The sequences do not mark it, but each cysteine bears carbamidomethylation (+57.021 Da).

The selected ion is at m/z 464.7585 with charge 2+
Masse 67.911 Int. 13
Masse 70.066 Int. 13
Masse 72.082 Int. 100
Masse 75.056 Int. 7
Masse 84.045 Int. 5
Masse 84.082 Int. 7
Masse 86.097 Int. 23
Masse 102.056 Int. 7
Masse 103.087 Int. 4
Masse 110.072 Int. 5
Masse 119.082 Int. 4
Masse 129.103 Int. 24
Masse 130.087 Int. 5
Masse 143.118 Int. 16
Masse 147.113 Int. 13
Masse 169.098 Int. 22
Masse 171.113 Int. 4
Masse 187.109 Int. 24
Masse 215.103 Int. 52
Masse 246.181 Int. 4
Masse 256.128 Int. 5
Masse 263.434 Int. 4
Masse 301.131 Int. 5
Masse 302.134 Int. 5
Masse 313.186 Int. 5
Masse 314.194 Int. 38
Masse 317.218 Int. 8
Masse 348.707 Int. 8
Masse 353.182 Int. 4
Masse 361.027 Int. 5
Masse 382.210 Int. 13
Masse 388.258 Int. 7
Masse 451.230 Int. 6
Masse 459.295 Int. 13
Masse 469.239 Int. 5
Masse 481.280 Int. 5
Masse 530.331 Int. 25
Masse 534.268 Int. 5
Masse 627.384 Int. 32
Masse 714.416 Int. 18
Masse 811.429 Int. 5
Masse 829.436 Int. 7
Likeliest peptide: VDSPAAAAVK [0.99]
Chemical formula: C40H69N11O14
Intensity explained: 82%
Bond coverage: 9 of 9
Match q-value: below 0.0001
Order taken from the database: none
Annotated peaks:
70.066 → imm(P)
72.082 → imm(V)
84.082 → imm(K-NH3)
129.103 → y1-H2O
130.087 → y1-NH3
143.118 → internal-AV-CO
147.113 → y1
169.098 → internal-PA
171.113 → internal-AV
187.109 → a2
215.103 → b2
246.181 → y2
256.128 → internal-SPA
302.134 → b3
313.186 → internal-AAAV
314.194 → y7++
317.218 → y3
348.707 → y8-H2O++
382.210 → internal-PAAAA
388.258 → y4
459.295 → y5
481.280 → internal-PAAAAV
530.331 → y6
627.384 → y7
714.416 → y8
811.429 → y9-H2O
829.436 → y9

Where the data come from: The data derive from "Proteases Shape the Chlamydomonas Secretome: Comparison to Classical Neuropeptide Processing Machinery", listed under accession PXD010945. Organism(s): Chlamydomonas reinhardtii. Sample conditions: material: soluble secretome of mating gametes; extract: SDS-PAGE gel slice, tryptic digest. Cleaved with trypsin. Instrument for these spectra: Orbitrap Fusion.